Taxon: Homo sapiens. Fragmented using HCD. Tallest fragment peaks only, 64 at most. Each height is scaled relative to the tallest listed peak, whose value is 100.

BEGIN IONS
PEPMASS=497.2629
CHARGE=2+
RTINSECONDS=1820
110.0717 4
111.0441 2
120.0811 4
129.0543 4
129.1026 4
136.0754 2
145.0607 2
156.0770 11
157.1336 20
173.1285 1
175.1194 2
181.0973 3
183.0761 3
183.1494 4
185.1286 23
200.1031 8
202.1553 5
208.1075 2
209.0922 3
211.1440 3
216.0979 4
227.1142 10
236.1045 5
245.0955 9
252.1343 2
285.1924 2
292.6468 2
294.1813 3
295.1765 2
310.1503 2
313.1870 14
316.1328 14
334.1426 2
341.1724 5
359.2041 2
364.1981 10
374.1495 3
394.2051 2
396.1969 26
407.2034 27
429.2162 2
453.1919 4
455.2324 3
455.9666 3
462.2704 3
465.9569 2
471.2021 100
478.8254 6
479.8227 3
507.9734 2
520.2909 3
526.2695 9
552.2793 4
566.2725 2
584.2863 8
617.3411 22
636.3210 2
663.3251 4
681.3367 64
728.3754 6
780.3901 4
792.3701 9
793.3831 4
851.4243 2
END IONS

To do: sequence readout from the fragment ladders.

Taking the precursor at m/z 497.2629 with its charge of 2+, we get a neutral mass of 992.511 Da.

With water plus a proton (19.018) as the starting point, the y ladder from the C-terminus reads:
y1 156.0770: +137.0592 = H
y2 227.1142: +71.0372 = A
y3 374.1495: +147.0353 = M(+15.99)
y4 471.2021: +97.0526 = P
y5 584.2863: +113.0842 = L/I
y6 681.3367: +97.0504 = P
Beyond the last y ion, up to the whole peptide (MH+): 312.18 = an unresolved gap

b ions in order from the N-terminus, measured from a proton (1.007):
b2 185.1286: +184.1213 = a gap that could be A + L/I
b3 313.1870: +128.0584 = Q

Sequence with mass gaps: <gap 184.1213>QPLPM[+15.9949]AH. I and L are not distinguished.

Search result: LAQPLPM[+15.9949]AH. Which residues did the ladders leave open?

184.1213 = LA (calculated 184.121)
The whole peptide comes to 992.511 Da, against 992.511 measured.

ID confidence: 0.99
Fragment assignments: 110.0717 is Imm-H; 156.0770 is y1; 157.1336 is a2; 183.1494 is internal PL-CO; 185.1286 is b2; 200.1031 is internal AQ; 211.1440 is internal PL; 227.1142 is y2; 236.1045 is y4²⁺; 245.0955 is internal PM[+15.9949]; 285.1924 is a3; 292.6468 is y5²⁺; 295.1765 is b3-H2O; 310.1503 is y3-CH4SO; 313.1870 is b3; 316.1328 is internal PM[+15.9949]A; 341.1724 is y6²⁺; 374.1495 is y3; 407.2034 is y4-CH4SO; 429.2162 is internal LPM[+15.9949]A; 453.1919 is y4-H2O; 455.2324 is internal PLPM[+15.9949]; 471.2021 is y4; 520.2909 is y5-CH4SO; 526.2695 is internal PLPM[+15.9949]A; 584.2863 is y5; 617.3411 is y6-CH4SO; 681.3367 is y6; 792.3701 is y7-NH3